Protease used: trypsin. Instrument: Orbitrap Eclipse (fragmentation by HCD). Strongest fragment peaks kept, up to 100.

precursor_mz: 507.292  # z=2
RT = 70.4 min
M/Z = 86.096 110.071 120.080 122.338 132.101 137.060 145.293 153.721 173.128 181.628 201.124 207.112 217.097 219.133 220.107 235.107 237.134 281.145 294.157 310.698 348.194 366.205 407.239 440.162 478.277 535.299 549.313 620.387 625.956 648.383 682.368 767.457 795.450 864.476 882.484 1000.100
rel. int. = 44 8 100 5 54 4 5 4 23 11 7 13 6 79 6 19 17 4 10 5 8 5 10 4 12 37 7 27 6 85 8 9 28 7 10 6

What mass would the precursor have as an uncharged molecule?
Neutral mass: 1012.569 Da; formula: (m/z − 1.00728) × 2.

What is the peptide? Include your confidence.
VHGLAGIFSL
Conf.: very high, 99%

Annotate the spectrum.
86.096 = imm L/I | 110.071 = imm H | 120.080 = imm F | 132.101 = y1 | 201.124 = y2-H2O | 207.112 = internal FS-CO | 217.097 = internal FS-H2O | 219.133 = y2 | 235.107 = internal FS | 237.134 = b2 | 294.157 = b3 | 348.194 = y3-H2O | 366.205 = y3 | 407.239 = b4 | 478.277 = b5 | 535.299 = b6 | 620.387 = a7 | 648.383 = b7 | 767.457 = a8 | 795.450 = b8 | 864.476 = b9-H2O | 882.484 = b9

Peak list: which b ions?
b2, b3, b4, b5, b6, b7, b8 and b9.

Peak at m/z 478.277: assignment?
m/z 478.277 is identified as b5, representing the first 5 residues (VHGLA), charge 1+.